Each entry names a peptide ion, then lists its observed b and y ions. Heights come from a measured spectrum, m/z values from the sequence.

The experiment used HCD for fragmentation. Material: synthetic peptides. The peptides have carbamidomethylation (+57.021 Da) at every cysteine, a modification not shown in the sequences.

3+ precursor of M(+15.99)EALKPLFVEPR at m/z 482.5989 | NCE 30
175.119	6 = y1
250.645	2 = y4^2
272.172	50 = y2
295.154	1 = b5^2
324.179	3 = y5^2
343.681	10 = b6^2
348.122	3 = b3
380.721	2 = y6^2
400.223	1 = b7^2
401.214	22 = y3
429.248	10 = y7^2
461.206	3 = b4
500.283	53 = y4
589.301	100 = b5
647.351	92 = y5
686.354	3 = b6
760.435	22 = y6
799.438	31 = b7
857.488	13 = y7
946.507	5 = b8

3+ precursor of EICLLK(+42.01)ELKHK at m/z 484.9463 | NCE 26
147.113	5 = y1
243.134	4 = b2
284.172	7 = y2
412.267	2 = y3
412.753	21 = y6^2
469.295	51 = y7^2
525.351	1 = y4
525.837	52 = y8^2
605.852	100 = y9^2
654.393	6 = y5
662.394	3 = y10^2
824.499	7 = y6
937.583	5 = y7

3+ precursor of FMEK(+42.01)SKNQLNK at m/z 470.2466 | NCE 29
147.113	18 = y1
261.156	19 = y2
279.116	8 = b2
374.240	7 = y3
416.238	9 = y7^2
501.291	25 = y8^2
502.298	2 = y4
565.812	97 = y9^2
616.341	11 = y5
631.332	100 = y10^2
744.436	4 = y6
831.468	21 = y7
1001.574	7 = y8

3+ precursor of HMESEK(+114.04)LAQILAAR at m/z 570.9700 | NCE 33
175.119	14 = y1
246.156	6 = y2
269.107	26 = b2
317.193	25 = y3
398.149	10 = b3
428.685	11 = b6^2
430.277	64 = y4
520.745	8 = b8^2
543.361	74 = y5
549.343	2 = y9^2
614.224	24 = b5
671.420	78 = y6
742.457	100 = y7
855.541	29 = y8
856.362	25 = b6
969.446	9 = b7
1040.483	7 = b8

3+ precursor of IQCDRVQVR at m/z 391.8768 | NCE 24
175.119	4 = y1
242.150	5 = b2
329.211	4 = y5^2
386.725	4 = y6^2
402.246	5 = y3
466.740	76 = y7^2
501.314	4 = y4
530.769	100 = y8^2
673.309	1 = b5

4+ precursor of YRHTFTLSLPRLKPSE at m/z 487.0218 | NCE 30
148.060	17 = y1
229.119	17 = b3^2
235.092	8 = y2
279.643	38 = b4^2
320.172	17 = b2
332.145	43 = y3
353.177	21 = b5^2
380.564	1 = y10^3
403.701	19 = b6^2
413.743	9 = y7^2
414.247	5 = y11^3
457.231	51 = b3
460.240	10 = y4
463.270	2 = y12^3
470.285	8 = y8^2
495.949	2 = b12^3
503.759	7 = b8^2
513.801	54 = y9^2
538.647	1 = b13^3
542.638	2 = y14^3
558.278	26 = b4
560.301	2 = b9^2
570.343	58 = y10^2
570.998	3 = b14^3
573.324	3 = y5
594.672	3 = y15^3
600.009	3 = b15^3
620.867	100 = y11^2
694.401	19 = y12^2
705.347	6 = b5
729.425	2 = y6
743.420	1 = b12^2
744.925	2 = y13^2
806.394	5 = b6
826.478	19 = y7
939.562	3 = y8
1026.594	15 = y9
1139.678	2 = y10